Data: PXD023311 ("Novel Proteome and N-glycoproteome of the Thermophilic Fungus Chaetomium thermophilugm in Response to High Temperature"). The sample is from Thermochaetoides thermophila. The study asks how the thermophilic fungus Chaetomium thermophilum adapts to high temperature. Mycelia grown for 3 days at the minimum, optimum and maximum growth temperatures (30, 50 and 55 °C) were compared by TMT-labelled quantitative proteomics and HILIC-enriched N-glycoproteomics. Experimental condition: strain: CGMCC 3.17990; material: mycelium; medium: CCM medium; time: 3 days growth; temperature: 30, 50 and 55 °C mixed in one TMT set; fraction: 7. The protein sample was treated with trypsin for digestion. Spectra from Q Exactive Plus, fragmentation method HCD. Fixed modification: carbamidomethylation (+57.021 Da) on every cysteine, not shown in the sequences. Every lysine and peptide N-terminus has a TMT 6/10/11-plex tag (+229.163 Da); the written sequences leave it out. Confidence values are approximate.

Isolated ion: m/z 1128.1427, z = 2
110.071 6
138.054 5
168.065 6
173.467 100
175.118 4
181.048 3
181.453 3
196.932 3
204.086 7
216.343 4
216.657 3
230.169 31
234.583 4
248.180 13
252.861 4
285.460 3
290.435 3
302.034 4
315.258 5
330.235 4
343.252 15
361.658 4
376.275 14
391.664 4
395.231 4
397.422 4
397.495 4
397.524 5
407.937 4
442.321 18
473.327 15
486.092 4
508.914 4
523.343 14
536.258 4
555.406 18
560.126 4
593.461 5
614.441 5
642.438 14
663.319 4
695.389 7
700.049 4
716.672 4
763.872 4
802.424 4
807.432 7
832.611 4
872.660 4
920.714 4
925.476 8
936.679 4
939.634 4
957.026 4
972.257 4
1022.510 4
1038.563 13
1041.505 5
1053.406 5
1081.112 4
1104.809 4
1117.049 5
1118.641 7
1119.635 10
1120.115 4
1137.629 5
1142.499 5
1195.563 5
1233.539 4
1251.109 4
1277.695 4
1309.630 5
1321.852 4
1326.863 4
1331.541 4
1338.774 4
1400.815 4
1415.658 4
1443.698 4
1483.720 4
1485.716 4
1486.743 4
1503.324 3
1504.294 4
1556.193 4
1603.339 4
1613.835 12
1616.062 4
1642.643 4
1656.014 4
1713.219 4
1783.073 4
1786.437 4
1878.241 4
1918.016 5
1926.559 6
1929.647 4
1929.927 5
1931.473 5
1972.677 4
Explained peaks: {"376.275": "y1", "523.343": "y2", "695.389": "y4", "925.476": "y6", "1038.563": "y7", "1137.629": "y8", "1613.835": "y13", "807.432": "y13++", "957.026": "y16++", "343.252": "b1", "442.321": "b2", "555.406": "b3", "642.438": "b4", "1118.641": "b9", "315.258": "a1", "614.441": "a4", "1119.635": "prec-NH3++", "110.071": "imm H", "230.169": "cleaved tag"}
Proposed peptides:
#1 IVLSPGANHVLTEGDFK (99%)
Monoisotopic mass: 2254.2727 Da | Error: -0.8 ppm | Explained intensity: 32% | Cleavages seen: 10 of 16 | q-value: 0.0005 | From protein: Ribokinase (CTHT_0030580, G0S3T6) | Organism: Chaetomium thermophilum | Neutral mass: 2254.271 Da | Residues the ladder does not order: P5-H9, T12-E13, G14-D15